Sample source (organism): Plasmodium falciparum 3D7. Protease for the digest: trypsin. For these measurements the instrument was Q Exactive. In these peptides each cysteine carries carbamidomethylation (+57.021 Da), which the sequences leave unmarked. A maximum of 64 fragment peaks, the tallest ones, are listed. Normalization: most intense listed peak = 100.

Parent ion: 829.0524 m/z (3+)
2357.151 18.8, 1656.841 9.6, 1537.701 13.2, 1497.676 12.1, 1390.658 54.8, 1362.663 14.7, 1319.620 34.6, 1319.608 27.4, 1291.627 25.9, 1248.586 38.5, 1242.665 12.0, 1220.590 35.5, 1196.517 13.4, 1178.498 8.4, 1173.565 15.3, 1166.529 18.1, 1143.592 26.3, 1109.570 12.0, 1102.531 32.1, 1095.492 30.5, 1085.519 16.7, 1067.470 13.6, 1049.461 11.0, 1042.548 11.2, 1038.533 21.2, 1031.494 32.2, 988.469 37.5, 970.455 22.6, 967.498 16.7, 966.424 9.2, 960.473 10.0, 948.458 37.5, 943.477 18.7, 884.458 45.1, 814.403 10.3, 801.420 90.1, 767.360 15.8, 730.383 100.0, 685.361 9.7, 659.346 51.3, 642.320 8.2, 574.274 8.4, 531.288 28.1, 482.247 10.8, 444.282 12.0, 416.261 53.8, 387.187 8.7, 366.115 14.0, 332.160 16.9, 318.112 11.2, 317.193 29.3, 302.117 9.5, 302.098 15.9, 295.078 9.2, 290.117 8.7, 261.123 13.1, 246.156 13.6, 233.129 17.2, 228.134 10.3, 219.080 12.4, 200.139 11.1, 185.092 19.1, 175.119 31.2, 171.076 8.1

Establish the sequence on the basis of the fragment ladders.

The precursor, m/z 829.0524 with charge state 3+, has neutral mass 2484.135 Da.

y ladder, read from the C-terminal end, beginning with water plus a proton (19.018):
y1 175.119: +156.101 = R
y2 246.156: +71.037 = A
y3 317.193: +71.037 = A
y4 416.261: +99.068 = V
y5 531.288: +115.027 = D
y6 659.346: +128.058 = Q
y7 730.383: +71.037 = A
y8 801.420: +71.037 = A
y9 948.458: +147.038 = M(+15.99)
y10 1095.492: +147.034 = M(+15.99)
y11 1166.529: +71.037 = A
y 1497.676: +331.147 = a gap (residues unknown)
Difference between MH+ and the last y ion: 987.47 = a gap (residues unknown)

b ions read from the N-terminal end; the starting point is a proton (1.007):
b 685.361: +684.354 = a gap (residues unknown)
b 814.403: +129.042 = E
b 988.469: +174.066 = a gap consistent with S + S
b 1085.519: +97.050 = P
b 1248.586: +163.067 = Y
b 1319.620: +71.034 = A
b 1390.658: +71.038 = A
b 1537.701: +147.043 = M(+15.99)

From these steps alone: [684.354]E[174.066]PYAAM(ox)M(ox)AAQDVAAR.

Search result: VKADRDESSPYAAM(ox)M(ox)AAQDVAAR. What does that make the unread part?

- VKADRD: calculated 684.355, observed 684.354
- SS: calculated 174.064, observed 174.066
The whole peptide comes to 2484.137 Da, against 2484.135 measured.

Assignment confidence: confident
Peaks accounted for:
175.119  y1
185.092  internal-SP
200.139  internal-KA
219.080  internal-AM(ox)
233.129  internal-PY-CO
246.156  y2
261.123  internal-PY
290.117  internal-AAM(ox)
295.078  internal-M(ox)M(ox)
317.193  y3
332.160  internal-PYA
366.115  internal-AM(ox)M(ox)
416.261  y4
531.288  y5
642.320  y6-NH3
659.346  y6
685.361  b6
730.383  y7
801.420  y8
814.403  b7
884.458  y9-CH4SO
948.458  y9
960.473  a9
970.455  b9-H2O
988.469  b9
1031.494  y10-CH4SO
1085.519  b10
1095.492  y10
1102.531  y11-CH4SO
1166.529  y11
1173.565  y12-CH4SO
1220.590  a11
1248.586  b11
1291.627  a12
1319.620  b12
1362.663  a13
1390.658  b13
1497.676  y14
1537.701  b14